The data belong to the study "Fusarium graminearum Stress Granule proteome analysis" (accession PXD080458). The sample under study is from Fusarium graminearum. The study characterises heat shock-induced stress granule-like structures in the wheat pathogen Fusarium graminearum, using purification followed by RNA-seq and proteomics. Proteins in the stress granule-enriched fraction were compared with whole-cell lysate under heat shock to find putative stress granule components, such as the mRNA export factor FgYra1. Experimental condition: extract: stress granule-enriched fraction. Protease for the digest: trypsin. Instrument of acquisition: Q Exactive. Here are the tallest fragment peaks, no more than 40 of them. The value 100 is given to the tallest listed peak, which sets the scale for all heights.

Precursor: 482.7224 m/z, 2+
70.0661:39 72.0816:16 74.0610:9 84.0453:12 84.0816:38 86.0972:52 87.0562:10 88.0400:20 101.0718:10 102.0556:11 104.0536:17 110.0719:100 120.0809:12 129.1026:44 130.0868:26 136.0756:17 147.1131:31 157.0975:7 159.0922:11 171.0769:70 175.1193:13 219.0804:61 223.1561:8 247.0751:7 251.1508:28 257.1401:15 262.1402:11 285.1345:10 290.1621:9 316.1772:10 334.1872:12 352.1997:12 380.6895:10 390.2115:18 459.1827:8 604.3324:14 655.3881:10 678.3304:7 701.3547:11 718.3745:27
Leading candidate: DMNSEQIK
Probability: 90%
Modifications: none
Precursor mass error: -3.0 ppm
Protein match: Eukaryotic translation initiation factor 3 subunit J (HCR1, A0A2H3FU83)
Position in protein: 208-215
Precursor neutral mass: 963.430 Da
Order not fixed by the main ion series: D1-M2, S4-I7
What each peak is: a2 = 219.0804 | immonium L/I = 86.0972 | y1-H2O = 129.1026 | immonium K-NH3 = 84.0816 | y1 = 147.1131 | y6 = 718.3745 | y1-NH3 = 130.0868 | a1 = 88.0400 | immonium M = 104.0536 | y5 = 604.3324 | immonium E-H2O = 84.0453 | y6-NH3 = 701.3547 | immonium E = 102.0556 | immonium N = 87.0562 | immonium Q = 101.0718 | internal NSEQ = 459.1827 | b2 = 247.0751